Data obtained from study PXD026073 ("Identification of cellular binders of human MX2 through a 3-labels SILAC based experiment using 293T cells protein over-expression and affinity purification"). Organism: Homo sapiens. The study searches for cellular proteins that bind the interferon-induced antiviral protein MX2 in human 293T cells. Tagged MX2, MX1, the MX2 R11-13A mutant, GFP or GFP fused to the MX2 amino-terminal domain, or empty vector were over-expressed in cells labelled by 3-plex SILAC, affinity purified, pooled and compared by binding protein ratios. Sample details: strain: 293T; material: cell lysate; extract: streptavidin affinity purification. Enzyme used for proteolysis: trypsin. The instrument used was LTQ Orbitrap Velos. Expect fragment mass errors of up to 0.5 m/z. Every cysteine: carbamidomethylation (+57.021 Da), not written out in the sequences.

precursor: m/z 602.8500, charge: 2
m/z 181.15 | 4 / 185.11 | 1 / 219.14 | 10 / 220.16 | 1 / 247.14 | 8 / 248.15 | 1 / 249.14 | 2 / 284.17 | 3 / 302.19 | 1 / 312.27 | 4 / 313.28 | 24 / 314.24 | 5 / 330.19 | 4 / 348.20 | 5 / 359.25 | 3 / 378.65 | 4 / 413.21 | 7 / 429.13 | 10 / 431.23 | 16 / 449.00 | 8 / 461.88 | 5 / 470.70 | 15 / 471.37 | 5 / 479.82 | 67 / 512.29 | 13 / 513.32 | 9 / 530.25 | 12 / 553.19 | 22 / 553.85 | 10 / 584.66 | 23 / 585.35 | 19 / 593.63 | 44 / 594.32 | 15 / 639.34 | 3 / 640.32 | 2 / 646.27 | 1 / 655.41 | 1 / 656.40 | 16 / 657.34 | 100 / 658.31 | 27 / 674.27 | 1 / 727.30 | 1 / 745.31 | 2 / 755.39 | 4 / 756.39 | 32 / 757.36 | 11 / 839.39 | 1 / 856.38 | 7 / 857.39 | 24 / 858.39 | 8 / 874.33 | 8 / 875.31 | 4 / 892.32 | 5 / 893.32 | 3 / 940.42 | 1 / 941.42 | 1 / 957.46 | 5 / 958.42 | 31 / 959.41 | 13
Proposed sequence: VFTTVGSAEK(+4)R(+6)
Estimated confidence: high
PTMs: a SILAC label on K10 and a heavy SILAC label on R11 | Chemical formula: C46[13C]6H83[2H]4N15O17 | Theoretical neutral mass: 1203.6857 Da | Mass error: -0.2 ppm | Matched intensity: 76% | Protein match: Fatty acid synthase (FASN, P49327) | Position in protein: 1695-1705 | Stretches of unproven order: G6-S7, A8-E9
Peak identities:
m/z 181.15 | 4 = y1 / 185.11 | 1 = n/a / 219.14 | 10 = a2 / 220.16 | 1 = n/a / 247.14 | 8 = b2 / 248.15 | 1 = n/a / 249.14 | 2 = n/a / 284.17 | 3 = n/a / 302.19 | 1 = n/a / 312.27 | 4 = n/a / 313.28 | 24 = y2 / 314.24 | 5 = n/a / 330.19 | 4 = b3-H2O / 348.20 | 5 = b3 / 359.25 | 3 = n/a / 378.65 | 4 = y7^2+ / 413.21 | 7 = n/a / 429.13 | 10 = y8^2+ / 431.23 | 16 = b4-H2O / 449.00 | 8 = n/a / 461.88 | 5 = n/a / 470.70 | 15 = y9-H2O^2+ / 471.37 | 5 = n/a / 479.82 | 67 = y9^2+ / 512.29 | 13 = n/a / 513.32 | 9 = y4 / 530.25 | 12 = b5-H2O / 553.19 | 22 = y10^2+ / 553.85 | 10 = n/a / 584.66 | 23 = n/a / 585.35 | 19 = n/a / 593.63 | 44 = prec-H2O^2+ / 594.32 | 15 = n/a / 639.34 | 3 = y6-H2O / 640.32 | 2 = n/a / 646.27 | 1 = n/a / 655.41 | 1 = n/a / 656.40 | 16 = n/a / 657.34 | 100 = y6 / 658.31 | 27 = y6 M+1 / 674.27 | 1 = b7-H2O / 727.30 | 1 = n/a / 745.31 | 2 = b8-H2O / 755.39 | 4 = n/a / 756.39 | 32 = y7 / 757.36 | 11 = y7 M+1 / 839.39 | 1 = n/a / 856.38 | 7 = n/a / 857.39 | 24 = y8 / 858.39 | 8 = y8 M+1 / 874.33 | 8 = b9-H2O / 875.31 | 4 = b9-H2O M+1 / 892.32 | 5 = b9 / 893.32 | 3 = b9 M+1 / 940.42 | 1 = n/a / 941.42 | 1 = n/a / 957.46 | 5 = n/a / 958.42 | 31 = y9 / 959.41 | 13 = y9 M+1